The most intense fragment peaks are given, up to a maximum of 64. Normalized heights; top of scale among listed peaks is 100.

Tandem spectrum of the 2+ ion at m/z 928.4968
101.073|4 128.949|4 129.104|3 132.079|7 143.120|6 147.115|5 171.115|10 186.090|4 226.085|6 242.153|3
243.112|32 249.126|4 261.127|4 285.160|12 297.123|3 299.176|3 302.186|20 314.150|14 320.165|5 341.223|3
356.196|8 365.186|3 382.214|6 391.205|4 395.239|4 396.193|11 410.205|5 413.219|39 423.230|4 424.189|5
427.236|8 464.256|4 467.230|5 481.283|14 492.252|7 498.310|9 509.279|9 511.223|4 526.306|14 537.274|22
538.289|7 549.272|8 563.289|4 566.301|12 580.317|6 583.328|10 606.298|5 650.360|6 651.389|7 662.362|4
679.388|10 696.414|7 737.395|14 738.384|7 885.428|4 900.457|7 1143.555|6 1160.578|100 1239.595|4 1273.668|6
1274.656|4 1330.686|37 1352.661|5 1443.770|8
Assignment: VANQIGIPYYSINFEK
Posterior probability: 0.99
Could also be: -
Modified residues: none; Chemical formula: C87H130N20O25; Theoretical neutral mass: 1854.9516 Da; Precursor mass error: +14.8 ppm; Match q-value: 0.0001; Taxon: Carnobacterium maltaromaticum
Fragment matches: y1 +K (147.115) | y3 +FE (423.230) | y4 +N (537.274) | y5 +I (650.360) | y6 +S (737.395) | y7 +Y (900.457) | y9 +PY (1160.578) | y10 +I (1273.668) | y11 +G (1330.686) | y12 +I (1443.770) | b2 +VA (171.115) | b3 +N (285.160) | b4 +Q (413.219) | b5 +I (526.306) | b6 +G (583.328) | b7 +I (696.414) | y1-H2O (129.104) | y9-NH3 (1143.555) | b4-NH3 (396.193) | b5-NH3 (509.279) | b6-NH3 (566.301) | b7-NH3 (679.388) | a2 (143.120) | a5 (498.310) | int. AN (186.090) | int. QI (242.153) | int. NQ (243.112) | int. PY (261.127) | int. QIG (299.176) | int. ANQ (314.150) | int. NQI (356.196) | int. PYY (424.189) | int. ANQI (427.236) | int. PYYS (511.223) | imm Q (101.073)

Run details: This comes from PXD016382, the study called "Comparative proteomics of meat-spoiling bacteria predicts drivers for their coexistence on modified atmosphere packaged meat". Sample conditions: material: bacterial cells; medium: meat simulation medium; time: exponential growth phase. Digested with trypsin. Acquisition details: instrument Q Exactive HF-X, fragmentation HCD.